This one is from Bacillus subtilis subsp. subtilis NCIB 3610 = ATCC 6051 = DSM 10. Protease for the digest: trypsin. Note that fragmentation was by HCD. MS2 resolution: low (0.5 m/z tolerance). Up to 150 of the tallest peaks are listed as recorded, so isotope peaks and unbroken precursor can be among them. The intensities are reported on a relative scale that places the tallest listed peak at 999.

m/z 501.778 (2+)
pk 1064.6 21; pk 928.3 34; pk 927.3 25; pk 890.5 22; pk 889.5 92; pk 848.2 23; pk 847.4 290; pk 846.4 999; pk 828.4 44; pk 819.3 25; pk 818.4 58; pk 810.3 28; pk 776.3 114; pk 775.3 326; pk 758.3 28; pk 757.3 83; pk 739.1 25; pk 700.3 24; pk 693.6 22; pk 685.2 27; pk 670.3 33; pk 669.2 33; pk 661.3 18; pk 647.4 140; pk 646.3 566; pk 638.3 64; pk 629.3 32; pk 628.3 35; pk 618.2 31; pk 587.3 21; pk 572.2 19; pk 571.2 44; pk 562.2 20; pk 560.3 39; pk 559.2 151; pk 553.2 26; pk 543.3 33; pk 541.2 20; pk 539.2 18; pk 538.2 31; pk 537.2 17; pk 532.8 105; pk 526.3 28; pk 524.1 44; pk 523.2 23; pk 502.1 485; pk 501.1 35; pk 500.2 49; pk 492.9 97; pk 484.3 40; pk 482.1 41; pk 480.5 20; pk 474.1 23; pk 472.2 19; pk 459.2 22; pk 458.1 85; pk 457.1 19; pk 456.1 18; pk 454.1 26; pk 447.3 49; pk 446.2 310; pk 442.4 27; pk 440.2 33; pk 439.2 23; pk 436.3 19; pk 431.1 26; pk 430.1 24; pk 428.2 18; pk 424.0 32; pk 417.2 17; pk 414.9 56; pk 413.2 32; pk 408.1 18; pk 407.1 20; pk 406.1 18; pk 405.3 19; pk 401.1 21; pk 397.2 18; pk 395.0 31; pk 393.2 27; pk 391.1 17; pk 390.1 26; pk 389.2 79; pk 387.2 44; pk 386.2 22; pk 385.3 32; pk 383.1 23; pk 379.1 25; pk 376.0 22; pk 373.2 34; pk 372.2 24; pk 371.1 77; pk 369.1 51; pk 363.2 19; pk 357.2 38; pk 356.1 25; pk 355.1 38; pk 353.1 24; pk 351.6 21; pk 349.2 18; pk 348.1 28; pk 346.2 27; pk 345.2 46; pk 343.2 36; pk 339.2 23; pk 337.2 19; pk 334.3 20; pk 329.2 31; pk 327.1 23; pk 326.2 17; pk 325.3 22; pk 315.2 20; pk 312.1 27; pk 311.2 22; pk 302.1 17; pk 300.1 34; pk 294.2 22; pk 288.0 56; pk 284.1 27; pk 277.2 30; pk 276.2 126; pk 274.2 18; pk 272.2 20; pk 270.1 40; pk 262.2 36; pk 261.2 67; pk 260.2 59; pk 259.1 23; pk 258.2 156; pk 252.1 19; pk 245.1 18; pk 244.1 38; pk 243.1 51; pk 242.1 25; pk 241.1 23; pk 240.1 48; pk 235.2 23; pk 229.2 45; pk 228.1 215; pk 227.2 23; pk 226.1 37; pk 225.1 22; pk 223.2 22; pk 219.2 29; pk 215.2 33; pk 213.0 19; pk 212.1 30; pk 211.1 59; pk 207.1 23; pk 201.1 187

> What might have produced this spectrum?
1. GVAESLGLEK | confident, 99%

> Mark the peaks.
276.2: y2
389.2: y3
446.2: y4
559.2: y5
646.3: y6
775.3: y7
846.4: y8
228.1: b3
357.2: b4
258.2: y2-H2O
371.1: y3-H2O
628.3: y6-H2O
757.3: y7-H2O
339.2: b4-H2O
492.9: p-H2O(2+)
390.1: y3 iso1
447.3: y4 iso1
560.3: y5 iso1
647.4: y6 iso1
776.3: y7 iso1
847.4: y8 iso1

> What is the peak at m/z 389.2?
The ion at m/z 389.2 is y3, corresponding to the last 3 residues (LEK), charge 1+.

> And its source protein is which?
Urease subunit alpha (ureC, P77837), residues 502 to 511.

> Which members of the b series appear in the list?
b3 and b4.

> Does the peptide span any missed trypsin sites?
No, none.